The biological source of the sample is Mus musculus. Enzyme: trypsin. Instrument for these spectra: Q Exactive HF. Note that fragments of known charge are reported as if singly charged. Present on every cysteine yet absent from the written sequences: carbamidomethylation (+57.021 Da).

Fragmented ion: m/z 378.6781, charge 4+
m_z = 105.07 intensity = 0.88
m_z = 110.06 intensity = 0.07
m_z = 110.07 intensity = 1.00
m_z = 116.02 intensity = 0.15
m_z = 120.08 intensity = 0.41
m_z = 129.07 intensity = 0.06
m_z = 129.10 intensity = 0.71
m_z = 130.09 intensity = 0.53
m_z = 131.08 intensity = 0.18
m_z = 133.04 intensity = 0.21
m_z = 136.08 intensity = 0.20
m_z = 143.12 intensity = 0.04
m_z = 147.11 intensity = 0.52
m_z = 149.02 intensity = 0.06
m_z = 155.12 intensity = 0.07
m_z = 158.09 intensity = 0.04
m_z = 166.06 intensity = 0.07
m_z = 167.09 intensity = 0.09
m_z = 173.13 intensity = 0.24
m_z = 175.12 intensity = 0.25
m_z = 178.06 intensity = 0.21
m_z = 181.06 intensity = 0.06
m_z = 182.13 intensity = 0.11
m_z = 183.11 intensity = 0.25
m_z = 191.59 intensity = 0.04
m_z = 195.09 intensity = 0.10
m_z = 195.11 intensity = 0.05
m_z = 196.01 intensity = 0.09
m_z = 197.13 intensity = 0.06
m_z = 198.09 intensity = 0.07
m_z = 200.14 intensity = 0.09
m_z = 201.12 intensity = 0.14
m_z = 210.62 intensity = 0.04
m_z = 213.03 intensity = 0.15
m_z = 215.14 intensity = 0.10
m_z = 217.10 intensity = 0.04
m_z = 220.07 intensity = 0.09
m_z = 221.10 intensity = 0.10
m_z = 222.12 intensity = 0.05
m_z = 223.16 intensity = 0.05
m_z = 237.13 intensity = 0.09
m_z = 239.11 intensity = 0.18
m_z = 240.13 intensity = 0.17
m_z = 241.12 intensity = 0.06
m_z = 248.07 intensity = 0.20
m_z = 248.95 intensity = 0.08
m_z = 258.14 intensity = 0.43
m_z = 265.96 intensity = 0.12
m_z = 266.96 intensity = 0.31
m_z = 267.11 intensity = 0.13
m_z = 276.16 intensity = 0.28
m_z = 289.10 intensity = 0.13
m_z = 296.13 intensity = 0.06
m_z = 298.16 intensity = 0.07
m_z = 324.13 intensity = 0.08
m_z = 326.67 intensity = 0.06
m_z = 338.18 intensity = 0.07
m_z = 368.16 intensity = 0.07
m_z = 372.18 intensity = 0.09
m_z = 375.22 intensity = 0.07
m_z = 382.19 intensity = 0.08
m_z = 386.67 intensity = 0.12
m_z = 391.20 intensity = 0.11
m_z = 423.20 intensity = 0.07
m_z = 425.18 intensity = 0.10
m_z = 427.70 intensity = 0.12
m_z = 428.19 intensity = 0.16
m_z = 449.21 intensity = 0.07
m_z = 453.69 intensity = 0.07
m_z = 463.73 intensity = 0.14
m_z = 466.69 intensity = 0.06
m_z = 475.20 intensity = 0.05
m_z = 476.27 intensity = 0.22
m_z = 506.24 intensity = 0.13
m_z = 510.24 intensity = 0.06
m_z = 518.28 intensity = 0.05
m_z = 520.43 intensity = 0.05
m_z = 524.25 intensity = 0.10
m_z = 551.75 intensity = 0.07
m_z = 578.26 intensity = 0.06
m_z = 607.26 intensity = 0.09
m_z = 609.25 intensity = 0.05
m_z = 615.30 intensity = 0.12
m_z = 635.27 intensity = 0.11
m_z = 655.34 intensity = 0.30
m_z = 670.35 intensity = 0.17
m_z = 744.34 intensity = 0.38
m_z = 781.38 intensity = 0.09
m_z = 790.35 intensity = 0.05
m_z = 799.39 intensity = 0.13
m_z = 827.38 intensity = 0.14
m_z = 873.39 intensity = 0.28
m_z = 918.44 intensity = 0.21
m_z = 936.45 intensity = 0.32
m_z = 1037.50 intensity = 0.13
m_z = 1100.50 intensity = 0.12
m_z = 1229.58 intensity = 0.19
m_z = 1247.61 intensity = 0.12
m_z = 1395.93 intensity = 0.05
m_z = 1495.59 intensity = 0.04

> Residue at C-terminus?
Lysine, K.

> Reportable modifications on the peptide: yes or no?
None to report.

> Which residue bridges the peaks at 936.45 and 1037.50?
For a gap of 101.05, the match is threonine (T), with residue mass 101.05.

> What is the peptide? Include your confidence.
SCQVTHEGHTVEK, 0.99

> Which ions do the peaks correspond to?
110.07: immonium H, 129.10: y1-H2O, 130.09: y1-NH3, 133.04: immonium C(cam), 147.11: y1, 220.07: a2, 248.07: b2, 258.14: y2-H2O, 276.16: y2, 296.13: internal GHT, 298.16: y5-H2O++, 324.13: internal HEG, 326.67: y6-H2O++, 338.18: internal VTH, 368.16: internal THE, 375.22: y3, 391.20: y7-H2O++, 475.20: b4, 476.27: y4, 510.24: y9-H2O++, 670.35: y6, 781.38: y7-H2O, 799.39: y7, 918.44: y8-H2O, 936.45: y8, 1037.50: y9, 1247.61: y11-NH3

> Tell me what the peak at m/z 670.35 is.
The annotation at m/z 670.35 is y6, which stands for the last 6 residues (GHTVEK), charge 1+.